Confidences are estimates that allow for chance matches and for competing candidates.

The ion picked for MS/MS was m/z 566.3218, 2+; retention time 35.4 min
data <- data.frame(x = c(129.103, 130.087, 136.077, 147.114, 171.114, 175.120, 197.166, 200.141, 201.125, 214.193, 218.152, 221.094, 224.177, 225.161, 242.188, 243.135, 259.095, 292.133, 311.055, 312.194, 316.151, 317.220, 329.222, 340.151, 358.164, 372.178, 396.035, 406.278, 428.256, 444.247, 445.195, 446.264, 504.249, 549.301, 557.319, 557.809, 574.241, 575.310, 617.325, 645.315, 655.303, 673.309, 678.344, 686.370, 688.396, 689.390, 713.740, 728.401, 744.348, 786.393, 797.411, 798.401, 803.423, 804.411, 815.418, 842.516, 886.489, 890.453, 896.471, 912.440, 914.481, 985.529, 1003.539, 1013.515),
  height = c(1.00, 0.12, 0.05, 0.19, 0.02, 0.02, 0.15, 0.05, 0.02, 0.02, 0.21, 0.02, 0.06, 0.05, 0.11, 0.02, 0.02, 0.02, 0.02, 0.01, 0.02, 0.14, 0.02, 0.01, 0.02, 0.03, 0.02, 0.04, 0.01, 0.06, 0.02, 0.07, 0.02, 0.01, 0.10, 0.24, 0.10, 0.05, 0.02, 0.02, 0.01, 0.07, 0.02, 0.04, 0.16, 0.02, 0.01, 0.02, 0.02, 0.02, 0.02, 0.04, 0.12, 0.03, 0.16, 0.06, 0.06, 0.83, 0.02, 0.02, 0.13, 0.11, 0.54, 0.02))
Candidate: KLSDLEEVAK
Reliability: 99%
Competing matches: none found
Bonds covered: 9 of 9; Observed mass: 1130.629 Da
Fragment ions: [(129.103, "y1-H2O"), (130.087, "y1-NH3"), (147.114, "y1"), (171.114, "internal-VA"), (200.141, "y2-H2O"), (201.125, "y2-NH3"), (214.193, "a2"), (218.152, "y2"), (224.177, "b2-H2O"), (225.161, "b2-NH3"), (242.188, "b2"), (243.135, "internal-LE"), (259.095, "internal-EE"), (312.194, "b3-NH3"), (316.151, "internal-LSD"), (317.220, "y3"), (329.222, "b3"), (340.151, "internal-DLE-H2O"), (358.164, "internal-DLE"), (372.178, "internal-LEE"), (428.256, "y4-H2O"), (444.247, "b4"), (445.195, "internal-SDLE"), (446.264, "y4"), (557.319, "precursor-H2O²⁺"), (557.809, "precursor-NH3²⁺"), (575.310, "y5"), (686.370, "b6"), (688.396, "y6"), (786.393, "y7-NH3"), (797.411, "b7-H2O"), (798.401, "b7-NH3"), (803.423, "y7"), (815.418, "b7"), (886.489, "a8"), (890.453, "y8"), (896.471, "b8-H2O"), (914.481, "b8"), (985.529, "b9"), (1003.539, "y9")]

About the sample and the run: Sample organism: Homo sapiens. Peptides were generated by digestion with trypsin. The spectra were recorded with HCD fragmentation.